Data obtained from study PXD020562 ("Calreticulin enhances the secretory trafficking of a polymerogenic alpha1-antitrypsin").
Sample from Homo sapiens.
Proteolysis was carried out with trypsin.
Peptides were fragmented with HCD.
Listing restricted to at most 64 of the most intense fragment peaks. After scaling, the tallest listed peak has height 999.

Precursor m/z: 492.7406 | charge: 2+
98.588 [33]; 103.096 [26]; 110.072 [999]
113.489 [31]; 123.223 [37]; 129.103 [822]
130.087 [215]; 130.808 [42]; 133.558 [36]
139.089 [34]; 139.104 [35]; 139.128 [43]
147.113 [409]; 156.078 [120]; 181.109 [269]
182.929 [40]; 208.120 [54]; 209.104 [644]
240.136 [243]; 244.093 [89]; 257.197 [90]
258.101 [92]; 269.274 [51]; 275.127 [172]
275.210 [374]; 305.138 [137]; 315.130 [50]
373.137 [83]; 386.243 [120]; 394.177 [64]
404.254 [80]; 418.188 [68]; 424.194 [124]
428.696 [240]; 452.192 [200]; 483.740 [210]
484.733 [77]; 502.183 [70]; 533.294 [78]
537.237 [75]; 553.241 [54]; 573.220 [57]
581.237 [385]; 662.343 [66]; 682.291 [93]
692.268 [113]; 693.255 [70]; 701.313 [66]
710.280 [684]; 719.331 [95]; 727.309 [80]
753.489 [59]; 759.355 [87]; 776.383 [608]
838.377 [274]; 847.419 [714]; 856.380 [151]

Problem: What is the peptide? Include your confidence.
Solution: HANEEEKK
ID confidence: very strong
Other possibilities: n/a

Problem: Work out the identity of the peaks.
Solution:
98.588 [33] n/a; 103.096 [26] n/a; 110.072 [999] imm. H
113.489 [31] n/a; 123.223 [37] n/a; 129.103 [822] y1-H2O
130.087 [215] y1-NH3; 130.808 [42] n/a; 133.558 [36] n/a
139.089 [34] n/a; 139.104 [35] n/a; 139.128 [43] n/a
147.113 [409] y1; 156.078 [120] n/a; 181.109 [269] a2
182.929 [40] n/a; 208.120 [54] n/a; 209.104 [644] b2
240.136 [243] n/a; 244.093 [89] int. NE; 257.197 [90] y2-H2O
258.101 [92] n/a; 269.274 [51] n/a; 275.127 [172] n/a
275.210 [374] y2; 305.138 [137] b3-H2O; 315.130 [50] int. ANE
373.137 [83] int. NEE; 386.243 [120] y3-H2O; 394.177 [64] n/a
404.254 [80] y3; 418.188 [68] n/a; 424.194 [124] a4
428.696 [240] n/a; 452.192 [200] b4; 483.740 [210] parent-H2O++
484.733 [77] n/a; 502.183 [70] int. NEEE; 533.294 [78] y4
537.237 [75] n/a; 553.241 [54] a5; 573.220 [57] n/a
581.237 [385] b5; 662.343 [66] y5; 682.291 [93] n/a
692.268 [113] b6-H2O; 693.255 [70] b6-NH3; 701.313 [66] n/a
710.280 [684] b6; 719.331 [95] n/a; 727.309 [80] n/a
753.489 [59] n/a; 759.355 [87] y6-NH3; 776.383 [608] y6
838.377 [274] b7; 847.419 [714] y7; 856.380 [151] n/a

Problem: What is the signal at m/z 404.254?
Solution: Peak at m/z 404.254, assigned y3: the last 3 residues (EKK), charge 1+.

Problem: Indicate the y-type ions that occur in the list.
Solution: y1, y2, y3, y4, y5, y6 and y7.

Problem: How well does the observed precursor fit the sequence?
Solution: The error is -0.6 ppm, given a calculated m/z of 492.7409.

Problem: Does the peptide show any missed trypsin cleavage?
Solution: 1: after K7.